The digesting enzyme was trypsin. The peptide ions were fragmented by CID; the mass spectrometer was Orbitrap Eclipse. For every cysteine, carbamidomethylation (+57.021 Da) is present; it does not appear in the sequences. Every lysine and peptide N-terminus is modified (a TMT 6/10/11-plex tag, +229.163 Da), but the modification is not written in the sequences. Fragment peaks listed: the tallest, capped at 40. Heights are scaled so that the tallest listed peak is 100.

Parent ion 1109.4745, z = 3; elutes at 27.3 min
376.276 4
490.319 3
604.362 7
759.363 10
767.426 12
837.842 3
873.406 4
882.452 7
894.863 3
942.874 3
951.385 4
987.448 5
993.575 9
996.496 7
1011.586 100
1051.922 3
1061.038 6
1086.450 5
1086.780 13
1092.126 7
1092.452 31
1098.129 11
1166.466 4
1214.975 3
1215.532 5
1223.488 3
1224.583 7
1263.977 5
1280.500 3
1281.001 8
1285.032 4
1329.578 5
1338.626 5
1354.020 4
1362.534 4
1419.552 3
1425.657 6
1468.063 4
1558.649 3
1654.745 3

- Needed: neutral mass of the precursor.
  Neutral mass = 3 × (m/z − 1.00728) = 3325.402 Da.

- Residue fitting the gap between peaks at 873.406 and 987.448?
  A residue mass of 114.043, that of asparagine (N), matches the observed gap of 114.042.

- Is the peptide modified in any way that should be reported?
  No reportable modification.

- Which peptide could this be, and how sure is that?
  #1 HYNDNNNNNNDDNNSNNNNDYNNK (0.99)

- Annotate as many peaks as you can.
  y1 (376.276) | y2 (490.319) | y3 (604.362) | b4 (759.363) | y4 (767.426) | b5 (873.406) | y5 (882.452) | b14-NH3++ (942.874) | b14++ (951.385) | b6 (987.448) | y6 (996.496) | b16++ (1051.922) | b8 (1215.532) | y8 (1224.583) | b20++ (1280.500) | b20++ iso1 (1281.001) | b9 (1329.578) | y9 (1338.626) | y10 (1425.657) | b11 (1558.649)

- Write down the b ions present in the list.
  b4, b5, b6, b8, b9, b11, b14, b16 and b20.

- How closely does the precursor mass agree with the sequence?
  The m/z should be 1109.4742 in theory, so the error is +0.3 ppm.

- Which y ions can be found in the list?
  y1, y2, y3, y4, y5, y6, y8, y9 and y10.